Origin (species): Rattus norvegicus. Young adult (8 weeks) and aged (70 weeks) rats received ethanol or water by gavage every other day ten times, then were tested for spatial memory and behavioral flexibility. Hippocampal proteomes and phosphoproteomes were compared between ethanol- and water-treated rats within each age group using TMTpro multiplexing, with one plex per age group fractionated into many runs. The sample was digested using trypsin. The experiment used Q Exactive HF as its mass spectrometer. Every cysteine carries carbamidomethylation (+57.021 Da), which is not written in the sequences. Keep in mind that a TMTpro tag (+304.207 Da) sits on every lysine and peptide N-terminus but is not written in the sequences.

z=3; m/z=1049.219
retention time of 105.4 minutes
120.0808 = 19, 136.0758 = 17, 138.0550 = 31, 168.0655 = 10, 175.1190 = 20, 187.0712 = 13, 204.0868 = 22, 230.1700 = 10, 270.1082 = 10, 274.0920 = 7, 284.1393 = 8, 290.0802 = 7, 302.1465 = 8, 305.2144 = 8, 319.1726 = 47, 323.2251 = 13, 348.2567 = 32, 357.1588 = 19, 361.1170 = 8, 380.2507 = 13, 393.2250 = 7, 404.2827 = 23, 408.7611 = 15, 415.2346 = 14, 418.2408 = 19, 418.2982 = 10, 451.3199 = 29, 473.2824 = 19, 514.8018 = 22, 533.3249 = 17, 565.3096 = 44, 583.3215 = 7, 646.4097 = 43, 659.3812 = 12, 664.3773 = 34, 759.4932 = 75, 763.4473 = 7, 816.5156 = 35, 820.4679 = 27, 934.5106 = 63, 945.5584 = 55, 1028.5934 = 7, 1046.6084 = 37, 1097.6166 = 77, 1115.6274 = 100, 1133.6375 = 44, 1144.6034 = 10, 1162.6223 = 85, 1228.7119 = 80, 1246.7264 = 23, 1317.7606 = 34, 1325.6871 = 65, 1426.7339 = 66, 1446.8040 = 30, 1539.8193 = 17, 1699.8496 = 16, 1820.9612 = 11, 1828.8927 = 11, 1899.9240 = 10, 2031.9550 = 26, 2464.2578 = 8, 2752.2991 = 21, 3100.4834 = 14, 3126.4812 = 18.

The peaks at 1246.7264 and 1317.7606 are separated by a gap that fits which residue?
That is a gap of 71.0342, so it matches alanine (A) (residue mass 71.0371).

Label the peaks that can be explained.
b8-H2O 1115.6274
y11 1162.6223
b9-H2O 1228.7119
b4 759.4932
y13 1426.7339
y12 1325.6871
y9 934.5106
b6 945.5584
y3 319.1726
b8 1133.6375
y5 565.3096
b3 646.4097
b7 1046.6084
b5 816.5156
b10 1317.7606
y6 664.3773
b11 1446.8040
y8 820.4679
b9 1246.7264
b1 404.2827
y1 175.1190
y4 418.2408
F immonium 120.0808
y14 1539.8193
b2 533.3249
Y immonium 136.0758
y15 1699.8496
internal GE 187.0712
b14 1820.9612
y16 1828.8927
y11-H2O 1144.6034
y17 1899.9240
internal AEC 361.1170
tag ion 305.2144
y3-NH3 302.1465
b20-H2O 2464.2578
y7 763.4473
b7-H2O 1028.5934
internal EC 290.0802

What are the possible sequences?
1) VELLGETSIAECLTYLDNGVVFVGSR	0.99

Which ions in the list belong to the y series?
y1, y3, y4, y5, y6, y7, y8, y9, y11, y12, y13, y14, y15, y16 and y17.

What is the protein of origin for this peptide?
DNA damage-binding protein 1 (Ddb1, Q9ESW0), residues 302 to 327.